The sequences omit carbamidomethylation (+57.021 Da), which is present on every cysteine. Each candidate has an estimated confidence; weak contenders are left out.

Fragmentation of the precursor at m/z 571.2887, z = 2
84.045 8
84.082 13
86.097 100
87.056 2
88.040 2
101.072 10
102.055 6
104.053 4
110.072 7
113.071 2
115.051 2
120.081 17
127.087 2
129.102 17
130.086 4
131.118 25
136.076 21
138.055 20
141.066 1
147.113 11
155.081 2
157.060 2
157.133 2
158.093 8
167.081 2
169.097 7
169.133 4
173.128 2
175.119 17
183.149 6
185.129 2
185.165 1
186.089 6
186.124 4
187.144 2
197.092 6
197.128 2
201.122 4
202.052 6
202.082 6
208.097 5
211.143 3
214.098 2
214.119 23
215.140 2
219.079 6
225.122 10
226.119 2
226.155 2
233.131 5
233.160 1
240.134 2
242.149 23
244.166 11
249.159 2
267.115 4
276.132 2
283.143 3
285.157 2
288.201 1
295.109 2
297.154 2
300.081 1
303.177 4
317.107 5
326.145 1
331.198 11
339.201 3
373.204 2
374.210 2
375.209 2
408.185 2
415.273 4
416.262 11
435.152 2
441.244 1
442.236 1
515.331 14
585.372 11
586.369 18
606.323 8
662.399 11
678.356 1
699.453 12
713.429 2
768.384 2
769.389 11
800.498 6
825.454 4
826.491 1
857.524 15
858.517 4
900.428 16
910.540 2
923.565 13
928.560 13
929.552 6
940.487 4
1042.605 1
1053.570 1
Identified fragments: 147.11: y1 +K, 244.17: y2 +P, 331.20: y3 +S, 606.32: y5 +FQ, 769.39: y6 +Y, 900.43: y7 +M, 242.15: b2 +LQ, 129.10: y1-H2O, 130.09: y1-NH3, 226.16: y2-H2O, 441.24: y4-H2O, 225.12: b2-NH3, 84.05: immonium Q-NH3, 84.08: immonium K-NH3, 86.10: immonium L/I, 101.07: immonium Q, 104.05: immonium M, 120.08: immonium F, 136.08: immonium Y
Possible sequences: {"LQMYFQSPK": "99%"}
Precursor error: -0.8 ppm
Intensity explained: 42%
Taxon: Homo sapiens

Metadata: The sample comes from Homo sapiens. Digestion protease: trypsin. How were the ions fragmented? By HCD.